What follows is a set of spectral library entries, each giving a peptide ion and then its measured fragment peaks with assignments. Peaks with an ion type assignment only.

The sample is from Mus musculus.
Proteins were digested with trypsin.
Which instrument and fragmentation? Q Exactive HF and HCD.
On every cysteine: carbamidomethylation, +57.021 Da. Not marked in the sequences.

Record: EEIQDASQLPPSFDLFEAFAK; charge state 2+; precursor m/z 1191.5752
120.081	5	immonium F
129.102	6	y1-H2O
147.112	6	y1
216.097	4	SQ internal
241.081	4	b2-H2O
242.149	11	IQ internal
244.092	9	QD internal
259.092	15	b2
315.128	9	QDA internal
354.165	9	b3-H2O
357.175	11	IQD internal
371.192	4	EIQ internal
372.174	8	b3
402.159	4	QDAS internal
429.209	4	PPSF internal
436.253	7	y4
482.222	6	b4-H2O
500.233	5	b4
544.237	11	PPSFD internal
565.297	4	y5
597.245	13	b5-H2O
615.261	5	b5
657.323	5	PPSFDL internal
668.291	5	b6-H2O
686.297	6	b6
712.359	5	y6
755.318	6	b7-H2O
773.327	7	b7
825.459	7	y7
883.373	5	b8-H2O
901.385	6	b8
996.455	5	b9-H2O
1014.476	6	b9
1087.536	4	y9
1174.572	5	y10
1271.606	9	y11
1350.660	6	y12-H2O
1368.677	100	y12
1481.750	11	y13
1696.868	7	y15
ID confidence: confident

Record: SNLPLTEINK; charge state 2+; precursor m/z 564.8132
129.102	17	y1-H2O
130.086	8	y1-NH3
147.112	10	y1
174.087	9	a2
183.148	10	LP-CO internal
185.055	13	b2-NH3
187.143	5	LT-CO internal
197.128	2	LT-H2O internal
202.081	100	b2
211.143	7	LP internal
213.086	8	TE-H2O internal
215.138	4	LT internal
231.097	7	TE internal
244.128	3	y2-NH3
261.154	10	y2
312.190	4	PLT internal
315.166	5	b3
344.181	4	LTE internal
374.238	7	y3
398.729	2	y7-H2O^2
407.735	8	y7^2
441.233	14	PLTE internal
503.279	4	y4
554.318	7	PLTEI internal
604.326	11	y5
717.412	9	y6
797.439	1	y7-NH3
814.463	41	y7
ID confidence: confident

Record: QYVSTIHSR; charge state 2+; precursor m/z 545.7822
136.075	22	immonium Y
158.092	2	y1-NH3
159.112	4	VS-CO internal
171.076	3	ST-H2O internal
175.118	21	y1
187.107	2	VS internal
189.087	2	ST internal
225.097	1	HS internal
262.150	19	y2
264.133	46	a2
274.117	45	b2-H2O
275.100	6	b2-NH3
292.128	16	b2
307.170	2	y5^2
350.690	6	y6^2
373.186	7	b3-H2O
374.170	14	b3-NH3
381.196	2	y3-H2O
382.182	10	y3-NH3
391.197	7	b3
399.208	37	y3
439.229	5	STIH internal
512.291	28	y4
536.777	20	precursor-H2O^2
596.315	2	y5-NH3
613.340	25	y5
682.358	6	y6-H2O
683.348	7	y6-NH3
700.370	100	y6
781.427	5	y7-H2O
782.413	6	y7-NH3
799.438	76	y7
962.501	11	y8
ID confidence: confident

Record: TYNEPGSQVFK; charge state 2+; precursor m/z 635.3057
120.081	13	immonium F
129.102	17	y1-H2O
130.086	9	y1-NH3
136.075	27	immonium Y
147.112	13	y1
216.097	10	SQ internal
226.081	11	NE-H2O internal
228.134	3	QV internal
237.122	100	a2
244.092	13	NE internal
265.117	21	b2
278.112	6	YN internal
294.180	9	y2
370.171	12	PGSQ internal
379.159	8	b3
381.710	6	y7^2
393.250	5	y3
407.153	3	YNE internal
469.238	14	PGSQV internal
508.204	3	b4
521.308	3	y4
608.334	3	y5
616.308	5	PGSQVF internal
665.364	6	y6
762.411	63	y7
873.447	6	y8-H2O
891.452	5	y8
988.467	4	y9-NH3
1005.498	16	y9
ID confidence: confident

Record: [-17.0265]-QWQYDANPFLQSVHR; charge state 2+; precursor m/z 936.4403
120.080	16	immonium F
136.075	20	immonium Y
159.091	3	immonium W
175.118	32	y1
212.102	3	NP internal
217.133	7	PF-CO internal
245.128	9	PF internal
270.122	13	a2
279.096	3	YD internal
280.107	3	b2-H2O
298.117	36	b2
312.177	18	y2
315.141	8	WQ internal
350.133	3	YDA internal
358.210	3	PFL internal
398.179	3	a3
407.154	12	QYD internal
411.244	3	y3
426.175	93	b3
492.270	7	y8^2
498.276	22	y4
589.239	15	b4
626.334	19	y5
739.421	17	y6
775.296	8	b6
886.485	11	y7
966.505	8	y8-NH3
983.537	100	y8
1097.576	30	y9
1168.617	25	y10
1266.617	2	y11-NH3
1283.644	28	y11
1446.713	11	y12
ID confidence: confident

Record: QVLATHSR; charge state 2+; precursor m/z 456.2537
157.133	7	LA-CO internal
158.091	7	y1-NH3
175.118	64	y1
185.127	5	LA internal
200.138	49	a2
210.123	28	b2-H2O
211.107	4	b2-NH3
228.133	13	b2
239.113	5	TH internal
245.125	2	y2-NH3
250.631	7	y4^2
262.150	17	y2
286.149	7	y5^2
323.205	8	b3-H2O
324.189	15	b3-NH3
333.686	2	y6-H2O^2
342.692	4	y6^2
382.183	4	y3-NH3
392.227	1	y7^2
394.246	1	b4-H2O
399.208	22	y3
423.231	2	LATH internal
447.250	14	precursor-H2O^2
482.247	2	y4-H2O
483.233	4	y4-NH3
500.255	47	y4
553.282	6	y5-H2O
554.271	6	y5-NH3
571.291	65	y5
666.363	5	y6-H2O
667.356	9	y6-NH3
684.375	100	y6
783.446	7	y7
ID confidence: confident